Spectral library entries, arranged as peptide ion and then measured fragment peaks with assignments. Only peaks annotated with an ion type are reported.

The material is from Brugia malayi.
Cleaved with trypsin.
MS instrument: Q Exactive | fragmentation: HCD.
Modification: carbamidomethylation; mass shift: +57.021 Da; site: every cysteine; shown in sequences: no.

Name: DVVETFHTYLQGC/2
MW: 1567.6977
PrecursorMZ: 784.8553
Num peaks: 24
101.071 6 immonium Q
110.071 42 immonium H
120.080 6 immonium F
133.043 17 immonium C(cam)
171.149 30 internal VV-CO
179.048 100 y1
187.107 50 a2
199.143 8 internal VV
201.122 5 internal VE-CO
215.102 56 b2
229.117 5 internal VE
236.069 87 y2
239.113 5 internal HT
242.148 5 internal LQ
285.132 5 internal FH
314.169 9 b3
346.116 20 y3-H2O
347.101 9 y3-NH3
364.127 19 y3
828.385 6 b7
1092.497 7 b9
1205.573 20 b10
1255.527 8 y10
1333.642 28 b11
Assignment confidence: 0.99

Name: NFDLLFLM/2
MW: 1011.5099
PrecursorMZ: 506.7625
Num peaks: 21
104.053 26 immonium M
120.080 100 immonium F
150.058 70 y1
201.122 12 internal DL-CO
229.117 14 internal DL
234.123 22 a2
245.091 22 b2-NH3
262.117 36 b2
263.101 5 internal FD
263.141 14 y2
342.201 7 internal DLL
359.132 7 b3-H2O
360.118 7 b3-NH3
376.184 7 internal FDL
377.144 35 b3
473.200 6 b4-NH3
490.227 12 b4
586.284 4 b5-NH3
603.310 13 b5
733.354 10 b6-NH3
750.378 9 b6
Assignment confidence: 0.99

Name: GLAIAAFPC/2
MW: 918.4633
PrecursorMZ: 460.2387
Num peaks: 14
120.080 13 immonium F
133.042 3 immonium C(cam)
143.117 50 a2
157.133 12 internal LA-CO
171.112 33 b2
179.048 39 y1
185.128 10 internal LA
217.132 4 internal FP-CO
242.149 20 b3
245.128 3 internal FP
256.164 14 internal AIA
276.100 100 y2
327.202 6 internal AIAA
423.167 13 y3
Assignment confidence: 0.95

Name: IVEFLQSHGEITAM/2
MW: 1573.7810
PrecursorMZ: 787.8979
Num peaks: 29
101.071 11 immonium Q
102.055 9 immonium E
110.071 45 immonium H
120.081 42 immonium F
145.097 25 internal TA-CO
150.058 55 y1
173.091 25 internal TA
185.164 100 a2
195.087 6 internal HG
213.159 43 b2
221.095 24 y2
225.098 18 internal SH
229.117 6 internal VE
233.164 10 internal FL-CO
242.150 6 internal LQ
249.122 9 internal EF-CO
261.159 7 internal FL
277.118 10 internal EF
306.119 7 internal HGE-H2O
322.143 9 y3
324.130 6 internal HGE
342.202 22 b3
411.161 6 internal SHGE
570.787 8 b10 2+
668.849 17 b12-H2O 2+
845.374 7 y8
1140.561 28 b10
1253.651 17 b11
1362.622 7 y12
Assignment confidence: 0.99